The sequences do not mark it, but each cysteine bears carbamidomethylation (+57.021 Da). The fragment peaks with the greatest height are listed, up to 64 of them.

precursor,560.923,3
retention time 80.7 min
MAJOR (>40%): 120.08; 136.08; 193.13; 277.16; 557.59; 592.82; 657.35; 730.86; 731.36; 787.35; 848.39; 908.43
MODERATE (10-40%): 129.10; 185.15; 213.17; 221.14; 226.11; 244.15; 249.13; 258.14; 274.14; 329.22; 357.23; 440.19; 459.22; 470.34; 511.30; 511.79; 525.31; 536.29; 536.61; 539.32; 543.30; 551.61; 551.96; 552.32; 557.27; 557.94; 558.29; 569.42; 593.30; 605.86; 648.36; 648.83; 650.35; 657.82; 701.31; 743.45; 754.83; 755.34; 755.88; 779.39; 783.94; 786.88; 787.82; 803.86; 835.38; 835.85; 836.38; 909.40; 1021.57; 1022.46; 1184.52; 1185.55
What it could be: {"GYFEYIEEN[-17.0265]KYSR": "moderate, 65%", "another sequence or form": "very low, 35%"}
Neutral mass: 1679.747 Da
Assigned peaks: y3++ at 213.17, y4++ at 277.16, y5 at 650.35, y6 at 779.39, y7 at 908.43, y8 at 1021.57, y8++ at 511.30, y9 at 1184.52, y9++ at 592.82, y10++ at 657.35, y11++ at 730.86, b2 at 221.14, y2-H2O at 244.15, b6-H2O at 755.34, b11-H2O++ at 701.31, a2 at 193.13, immonium F at 120.08, immonium Y at 136.08, y7 iso1 at 909.40, y8 iso1 at 1022.46, y9 iso1 at 1185.55

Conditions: Material from Homo sapiens was analysed. The protease here was trypsin. MS2 spectra: HCD, acquired on Orbitrap Fusion Lumos. MS2 resolution: low (0.5 m/z tolerance).